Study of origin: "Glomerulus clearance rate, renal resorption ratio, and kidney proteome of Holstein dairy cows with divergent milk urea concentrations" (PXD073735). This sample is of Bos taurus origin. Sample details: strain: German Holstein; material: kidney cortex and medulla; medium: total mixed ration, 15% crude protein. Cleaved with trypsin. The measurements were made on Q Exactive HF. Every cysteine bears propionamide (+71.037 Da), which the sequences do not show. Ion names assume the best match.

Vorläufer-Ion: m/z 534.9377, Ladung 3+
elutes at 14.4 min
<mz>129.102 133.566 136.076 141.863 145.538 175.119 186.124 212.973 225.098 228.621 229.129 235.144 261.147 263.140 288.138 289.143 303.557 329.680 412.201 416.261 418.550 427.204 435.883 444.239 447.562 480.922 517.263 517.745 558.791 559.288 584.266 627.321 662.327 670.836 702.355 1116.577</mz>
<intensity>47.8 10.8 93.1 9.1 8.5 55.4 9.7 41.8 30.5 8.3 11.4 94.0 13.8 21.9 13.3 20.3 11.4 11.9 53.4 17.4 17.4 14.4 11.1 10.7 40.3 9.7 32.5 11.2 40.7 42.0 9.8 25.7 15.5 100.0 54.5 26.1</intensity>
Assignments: y13^2 (670.836), a2 (235.144), immonium Y (136.076), y1 (175.119), y6 (702.355), y11^2 isotope (559.288), y11^2 (558.791), y13^3 (447.562), internal SH (225.098), y11 (1116.577), y12^2 (627.321), b2 (263.140), y3 (416.261), y12^3 (418.550), y13-NH3^2 (662.327), y8^2 (444.239), internal GK (186.124)
Candidates: {"YVSHGATGKGNDQIR": "99%"}
Theoretical neutral mass: 1601.7910 Da; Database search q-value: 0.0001; Species: Bos taurus; Observed mass: 1601.791 Da